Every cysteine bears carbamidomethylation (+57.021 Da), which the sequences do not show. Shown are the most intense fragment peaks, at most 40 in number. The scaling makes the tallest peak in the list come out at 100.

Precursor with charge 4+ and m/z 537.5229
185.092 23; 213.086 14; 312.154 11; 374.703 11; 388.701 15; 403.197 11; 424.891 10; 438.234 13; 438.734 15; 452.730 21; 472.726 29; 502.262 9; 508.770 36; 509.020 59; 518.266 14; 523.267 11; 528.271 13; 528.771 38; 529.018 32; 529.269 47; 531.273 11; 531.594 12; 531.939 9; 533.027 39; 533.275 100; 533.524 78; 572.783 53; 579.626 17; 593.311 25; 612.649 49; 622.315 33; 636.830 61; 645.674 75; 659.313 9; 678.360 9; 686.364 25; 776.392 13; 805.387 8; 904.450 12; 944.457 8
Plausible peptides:
1) DPVVHQEVVSLGDSNSHSLK: 90%
Modifications: none | Elemental formula: C91H147N27O33 | Calculated monoisotopic mass: 2146.0655 Da | Mass error: -1.4 ppm | Share of listed intensity explained: 71% | Order not fixed by the main ion series: H5-E7, G12-K20
Fragment ions: {"944.457": "y9", "472.726": "y9^2+", "529.269": "y10^2+", "572.783": "y11^2+", "622.315": "y12^2+", "579.626": "y16^3+", "612.649": "y17^3+", "645.674": "y18^3+", "508.770": "y19^4+", "213.086": "b2", "312.154": "b3", "805.387": "b7", "403.197": "b7^2+", "904.450": "b8", "452.730": "b8^2+", "502.262": "b9^2+", "659.313": "b6-NH3", "593.311": "b11-H2O^2+", "185.092": "a2", "533.027": "precursor-H2O^4+", "533.275": "precursor-NH3^4+", "509.020": "y19^4+ M+1", "533.524": "precursor-NH3^4+ M+1"}

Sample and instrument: Experimental condition: run type: standard. Fragmentation technique: HCD. No biological sample was used; the peptides were synthesised.